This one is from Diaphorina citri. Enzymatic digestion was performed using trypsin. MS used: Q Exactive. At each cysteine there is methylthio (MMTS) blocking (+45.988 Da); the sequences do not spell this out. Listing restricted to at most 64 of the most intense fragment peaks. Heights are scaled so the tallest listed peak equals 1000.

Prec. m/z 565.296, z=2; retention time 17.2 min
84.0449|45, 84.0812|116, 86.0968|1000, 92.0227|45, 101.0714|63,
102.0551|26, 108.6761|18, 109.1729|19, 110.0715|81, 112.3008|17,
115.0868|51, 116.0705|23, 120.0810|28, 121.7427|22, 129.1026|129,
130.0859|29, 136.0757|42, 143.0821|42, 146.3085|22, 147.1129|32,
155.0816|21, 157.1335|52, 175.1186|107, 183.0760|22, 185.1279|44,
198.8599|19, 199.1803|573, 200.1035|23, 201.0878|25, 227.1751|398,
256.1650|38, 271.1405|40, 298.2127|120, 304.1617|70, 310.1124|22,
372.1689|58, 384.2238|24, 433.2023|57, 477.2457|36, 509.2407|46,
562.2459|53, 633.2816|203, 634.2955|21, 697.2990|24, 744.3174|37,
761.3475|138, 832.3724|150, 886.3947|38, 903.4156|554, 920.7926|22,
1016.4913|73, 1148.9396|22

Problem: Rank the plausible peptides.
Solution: ILAAQAEEER, 99%

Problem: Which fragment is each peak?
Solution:
imm(E-H2O): 84.0449
imm(L/I): 86.0968
imm(Q): 101.0714
imm(E): 102.0551
int(AA-CO): 115.0868
int(AA): 143.0821
int(LA-CO): 157.1335
y_1: 175.1186
int(AE-H2O): 183.0760
int(LA): 185.1279
a_2: 199.1803
int(AQ): 200.1035
int(AE): 201.0878
b_2: 227.1751
int(LAA): 256.1650
int(AAQ): 271.1405
b_3: 298.2127
y_2: 304.1617
y_6-H2O^2: 372.1689
int(LAAQ): 384.2238
y_3: 433.2023
y_4: 562.2459
y_5: 633.2816
y_6-NH3: 744.3174
y_6: 761.3475
y_7: 832.3724
y_8-NH3: 886.3947
y_8: 903.4156
y_9: 1016.4913

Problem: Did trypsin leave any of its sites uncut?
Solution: Missed cleavages: none.

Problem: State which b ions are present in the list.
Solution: b2 and b3.

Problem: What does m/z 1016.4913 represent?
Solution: Ion: y_9. m/z: 1016.4913. Corresponds to the last 9 residues (LAAQAEEER), charge 1+.

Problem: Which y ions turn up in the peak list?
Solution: y1, y2, y3, y4, y5, y6, y7, y8 and y9.